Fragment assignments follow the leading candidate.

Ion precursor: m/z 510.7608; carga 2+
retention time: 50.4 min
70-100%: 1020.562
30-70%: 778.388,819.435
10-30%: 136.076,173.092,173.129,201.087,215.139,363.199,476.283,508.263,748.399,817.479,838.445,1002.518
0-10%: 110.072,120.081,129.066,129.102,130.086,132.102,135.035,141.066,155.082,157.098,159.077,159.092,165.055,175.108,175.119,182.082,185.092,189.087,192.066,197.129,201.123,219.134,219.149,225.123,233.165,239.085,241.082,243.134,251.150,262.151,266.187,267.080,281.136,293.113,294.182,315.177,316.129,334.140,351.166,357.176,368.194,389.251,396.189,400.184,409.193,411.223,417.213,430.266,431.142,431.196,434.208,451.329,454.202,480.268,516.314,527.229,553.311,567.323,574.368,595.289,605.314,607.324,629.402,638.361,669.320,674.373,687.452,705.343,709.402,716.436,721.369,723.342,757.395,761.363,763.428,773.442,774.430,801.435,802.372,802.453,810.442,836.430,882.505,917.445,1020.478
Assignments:
* 175.12 = y(1) +R
* 262.15 = y(2) +S
* 363.20 = y(3) +T
* 476.28 = y(4) +I
* 607.32 = y(5) +M
* 721.37 = y(6) +N
* 778.39 = y(7) +G
* 243.13 = b(2) +EI
* 761.36 = y(7)-NH3
* 225.12 = b(2)-H2O
* 396.19 = b(4)-H2O
* 527.23 = b(5)-H2O
* 215.14 = a(2)
Call: EIGNMITSR
Confidence: 0.99
PTMs: none
Chemical formula: C41H73N13O15S
Theoretical neutral mass: 1019.5070 Da
Precursor error: +0.1 ppm
Share of listed intensity explained: 17%
Backbone bonds with an ion: 7 of 8
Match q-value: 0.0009
From protein: Actin-binding protein IPP (IPP, Q9Y573)
Species: Homo sapiens
Neutral mass: 1019.507 Da
Order taken from the database: E1-I2
Likely interfering peptide: AEAPRLAEY (2+, m/z 510.26): y(1) 182.08, b(2) 201.09, b(6) 638.36, b(7) 709.40, y(6) 748.40, y(7) 819.44, b(8) 838.45

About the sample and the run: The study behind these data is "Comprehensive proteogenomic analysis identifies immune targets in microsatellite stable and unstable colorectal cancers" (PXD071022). The origin of the sample is Homo sapiens. Recorded for this sample: material: primary tumor tissue (colon); clinical group: colorectal adenocarcinoma; extract: HLA class I peptides (W6/32 immunoprecipitation). The samples were not digested with a protease. The measurements were made on Orbitrap Ascend.